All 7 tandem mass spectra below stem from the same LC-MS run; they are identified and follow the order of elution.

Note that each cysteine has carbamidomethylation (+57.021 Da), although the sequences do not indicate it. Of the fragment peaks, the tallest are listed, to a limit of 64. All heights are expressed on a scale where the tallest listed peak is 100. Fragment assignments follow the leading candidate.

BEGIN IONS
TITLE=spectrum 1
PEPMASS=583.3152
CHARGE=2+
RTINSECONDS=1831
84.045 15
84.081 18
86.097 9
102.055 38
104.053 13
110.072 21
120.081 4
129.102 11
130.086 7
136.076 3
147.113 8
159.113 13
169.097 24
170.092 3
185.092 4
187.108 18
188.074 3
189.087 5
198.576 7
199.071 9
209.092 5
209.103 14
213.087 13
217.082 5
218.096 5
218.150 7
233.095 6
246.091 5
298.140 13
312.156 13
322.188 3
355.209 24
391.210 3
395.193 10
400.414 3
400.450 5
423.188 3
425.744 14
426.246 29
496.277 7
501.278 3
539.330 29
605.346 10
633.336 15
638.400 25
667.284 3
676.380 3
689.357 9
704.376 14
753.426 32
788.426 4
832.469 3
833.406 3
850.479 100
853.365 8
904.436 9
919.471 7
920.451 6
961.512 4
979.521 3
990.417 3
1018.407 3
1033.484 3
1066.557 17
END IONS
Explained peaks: 147.113 y1 +K; 218.150 y2 +A; 355.209 y3 +H; 426.246 y4 +A; 539.330 y5 +L; 638.400 y6 +V; 753.426 y7 +D; 850.479 y8 +P; 425.744 y8²⁺; 979.521 y9 +E; 1066.557 y10 +S; 187.108 b2 +VS; 129.102 y1-H2O; 130.086 y1-NH3; 832.469 y8-H2O; 961.512 y9-H2O; 169.097 b2-H2O; 298.140 b3-H2O; 395.193 b4-H2O; 159.113 a2; 185.092 internal PD-CO; 189.087 internal SE-CO; 199.071 internal SE-H2O; 209.103 internal AH; 213.087 internal PD; 217.082 internal SE; 312.156 internal PDV; 322.188 internal LAH; 496.277 internal PDVLA; 633.336 internal PDVLAH; 84.045 Imm-E-H2O; 84.081 Imm-K-NH3; 86.097 Imm-L/I; 102.055 Imm-E; 110.072 Imm-H
Shortlist:
- VSEPDVLAHAK (very high, 99%)
PTMs: none | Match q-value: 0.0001

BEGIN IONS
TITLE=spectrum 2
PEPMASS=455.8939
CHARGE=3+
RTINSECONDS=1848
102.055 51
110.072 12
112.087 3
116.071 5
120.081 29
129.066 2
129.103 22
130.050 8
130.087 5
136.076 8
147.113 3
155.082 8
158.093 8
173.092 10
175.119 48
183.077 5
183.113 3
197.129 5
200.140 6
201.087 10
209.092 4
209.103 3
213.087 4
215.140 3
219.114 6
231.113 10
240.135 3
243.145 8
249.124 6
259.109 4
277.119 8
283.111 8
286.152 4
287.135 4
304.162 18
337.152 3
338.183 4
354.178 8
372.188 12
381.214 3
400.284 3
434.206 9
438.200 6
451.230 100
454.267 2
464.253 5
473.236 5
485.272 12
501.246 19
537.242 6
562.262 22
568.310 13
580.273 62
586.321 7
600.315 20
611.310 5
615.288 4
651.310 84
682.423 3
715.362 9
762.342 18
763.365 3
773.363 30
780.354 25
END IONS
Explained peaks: 175.119 y1 +R; 304.162 y2 +E; 451.230 y3 +F; 580.273 y4 +E; 651.310 y5 +A; 780.354 y6 +E; 562.262 y9²⁺ +ELT; 243.145 b2 +NK; 372.188 b3 +E; 485.272 b4 +L; 586.321 b5 +T; 715.362 b6 +E; 158.093 y1-NH3; 286.152 y2-H2O; 287.135 y2-NH3; 434.206 y3-NH3; 762.342 y6-H2O; 354.178 b3-H2O; 568.310 b5-H2O; 173.092 internal EA-CO; 183.077 internal EA-H2O; 197.129 internal LT-H2O; 201.087 internal EA; 215.140 internal LT; 249.124 internal EF-CO; 259.109 internal EF-H2O; 277.119 internal EF; 102.055 Imm-E; 112.087 Imm-R-NH3; 120.081 Imm-F
Shortlist:
- NKELTEAEFER (very high, 99%)
PTMs: none | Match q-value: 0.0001

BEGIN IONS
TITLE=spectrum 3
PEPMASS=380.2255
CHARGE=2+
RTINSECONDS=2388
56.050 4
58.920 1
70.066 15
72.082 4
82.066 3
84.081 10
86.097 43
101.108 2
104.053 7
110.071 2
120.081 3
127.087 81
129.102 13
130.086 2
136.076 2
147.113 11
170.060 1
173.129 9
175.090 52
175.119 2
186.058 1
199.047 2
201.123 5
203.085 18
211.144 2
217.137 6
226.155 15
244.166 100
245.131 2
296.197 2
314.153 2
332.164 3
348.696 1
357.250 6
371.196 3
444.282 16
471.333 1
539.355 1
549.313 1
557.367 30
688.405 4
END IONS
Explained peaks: 147.113 y1 +K; 244.166 y2 +P; 357.250 y3 +I; 444.282 y4 +S; 557.367 y5 +L; 688.405 y6 +M; 203.085 b2 +AM; 129.102 y1-H2O; 130.086 y1-NH3; 226.155 y2-H2O; 539.355 y5-H2O; 175.090 a2; 173.129 internal LS-CO; 201.123 internal LS; 211.144 internal IP; 217.137 internal ML-CO; 245.131 internal ML; 314.153 internal MLS-H2O; 332.164 internal MLS; 70.066 Imm-P; 84.081 Imm-K-NH3; 86.097 Imm-L/I; 101.108 Imm-K; 104.053 Imm-M
Shortlist:
- AMLSIPK (very high, 99%)
PTMs: none | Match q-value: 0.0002

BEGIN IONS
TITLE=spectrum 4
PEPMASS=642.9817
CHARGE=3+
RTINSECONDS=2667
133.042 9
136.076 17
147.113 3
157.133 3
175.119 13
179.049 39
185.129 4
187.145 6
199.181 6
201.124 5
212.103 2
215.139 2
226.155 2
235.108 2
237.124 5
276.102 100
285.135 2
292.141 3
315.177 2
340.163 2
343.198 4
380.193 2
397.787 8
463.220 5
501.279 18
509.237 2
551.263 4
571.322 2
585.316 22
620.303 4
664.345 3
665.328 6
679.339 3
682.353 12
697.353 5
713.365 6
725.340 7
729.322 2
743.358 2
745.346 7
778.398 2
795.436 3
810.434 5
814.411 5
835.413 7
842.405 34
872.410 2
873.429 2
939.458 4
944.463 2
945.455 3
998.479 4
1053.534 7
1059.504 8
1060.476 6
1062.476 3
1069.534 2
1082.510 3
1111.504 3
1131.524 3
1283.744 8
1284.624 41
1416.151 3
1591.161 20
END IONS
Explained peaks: 179.049 y1 +C; 276.102 y2 +P; 463.220 b4; 713.365 b6 +LH; 842.405 b7 +E; 939.458 b8 +P; 814.411 a7; 380.193 internal ELH; 509.237 internal ELHE; 133.042 Imm-C(cam); 136.076 Imm-Y
Shortlist:
- YGIELHEPPKAESSIPC (high, 90%)
PTMs: only the fixed ones | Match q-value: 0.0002

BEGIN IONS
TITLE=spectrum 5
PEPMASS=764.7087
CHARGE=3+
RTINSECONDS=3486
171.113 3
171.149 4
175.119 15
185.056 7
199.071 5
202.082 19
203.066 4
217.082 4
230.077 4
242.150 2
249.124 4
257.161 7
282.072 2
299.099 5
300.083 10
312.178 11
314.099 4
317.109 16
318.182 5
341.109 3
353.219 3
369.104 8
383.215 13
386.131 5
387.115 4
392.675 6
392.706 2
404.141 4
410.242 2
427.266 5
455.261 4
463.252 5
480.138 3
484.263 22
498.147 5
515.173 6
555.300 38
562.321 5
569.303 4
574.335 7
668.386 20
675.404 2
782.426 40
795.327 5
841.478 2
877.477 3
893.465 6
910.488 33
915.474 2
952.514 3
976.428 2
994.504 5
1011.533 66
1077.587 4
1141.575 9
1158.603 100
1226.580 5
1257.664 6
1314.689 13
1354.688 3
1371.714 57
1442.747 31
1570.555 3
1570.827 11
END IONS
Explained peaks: 175.119 y1 +R; 312.178 y2 +H; 383.215 y3 +A; 484.263 y4 +T; 555.300 y5 +A; 668.386 y6 +L; 782.426 y7 +N; 910.488 y8 +Q; 1011.533 y9 +T; 1158.603 y10 +F; 1257.664 y11 +V; 1314.689 y12 +G; 1371.714 y13 +G; 1442.747 y14 +A; 202.082 b2 +SN; 317.109 b3 +D; 404.141 b4 +S; 893.465 y8-NH3; 994.504 y9-NH3; 1141.575 y10-NH3; 1354.688 y13-NH3; 185.056 b2-NH3; 299.099 b3-H2O; 300.083 b3-NH3; 386.131 b4-H2O; 387.115 b4-NH3; 515.173 b5-H2O; 171.113 internal GL; 199.071 internal SE-H2O; 203.066 internal DS; 217.082 internal SE; 230.077 internal ND; 242.150 internal GLA; 249.124 internal FT; 318.182 internal FGL
Shortlist:
- SNDSEFGLAGGVFTQNLATAHR (very high, 99%)
PTMs: none | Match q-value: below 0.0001

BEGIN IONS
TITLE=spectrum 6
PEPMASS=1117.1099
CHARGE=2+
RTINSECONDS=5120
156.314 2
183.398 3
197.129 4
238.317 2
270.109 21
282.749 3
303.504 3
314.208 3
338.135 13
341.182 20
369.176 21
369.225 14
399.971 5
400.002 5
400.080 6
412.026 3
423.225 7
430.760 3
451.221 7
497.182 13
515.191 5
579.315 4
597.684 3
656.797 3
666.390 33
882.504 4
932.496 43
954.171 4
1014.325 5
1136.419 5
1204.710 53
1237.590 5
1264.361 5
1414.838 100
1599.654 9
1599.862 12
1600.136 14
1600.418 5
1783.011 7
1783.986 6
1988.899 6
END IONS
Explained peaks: 369.225 y3 +PPR; 666.390 y6 +PIS; 1204.710 y11; 1414.838 y13 +PI; 1783.011 y17; 338.135 b3 +(pyro)-QPE; 451.221 b4 +I; 423.225 a4; 197.129 internal VP; 270.109 internal PGD; 369.176 internal PGDV; 579.315 internal PGDVPI
Shortlist:
- (pyro)-QPEIPGDVPIPSQLLPISPPR (high, 90%)
PTMs: cyclisation to pyroglutamate on the N-terminus | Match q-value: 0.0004

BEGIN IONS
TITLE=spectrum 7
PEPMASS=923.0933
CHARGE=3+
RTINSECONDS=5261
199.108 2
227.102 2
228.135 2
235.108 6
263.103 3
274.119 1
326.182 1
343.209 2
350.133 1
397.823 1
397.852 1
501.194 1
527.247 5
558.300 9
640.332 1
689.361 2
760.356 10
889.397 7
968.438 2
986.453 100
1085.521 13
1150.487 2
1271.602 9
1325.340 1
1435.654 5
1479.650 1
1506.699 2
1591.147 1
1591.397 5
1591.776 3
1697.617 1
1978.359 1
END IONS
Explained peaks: 343.209 y3 +PAR; 558.300 y5 +NT; 760.356 y7 +SD; 889.397 y8 +E; 986.453 y9 +P; 1085.521 y10 +V; 1271.602 y11 +W; 263.103 b2 +DF; 350.133 b3 +S; 326.182 y3-NH3; 968.438 y9-H2O; 1479.650 b13-NH3; 235.108 a2; 199.108 internal TP; 227.102 internal PE; 228.135 internal NI; 274.119 internal SW; 527.247 internal PSDNI; 640.332 internal PSDNIL
Shortlist:
- DFSWSPSDNILAYWVPESDNTPAR (high, 90%)
PTMs: none | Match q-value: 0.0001

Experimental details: Sample origin: Schistosoma mansoni. Sample details: material: esophageal fragment; time: adult, 45 days after mouse infection. Proteolysis: trypsin.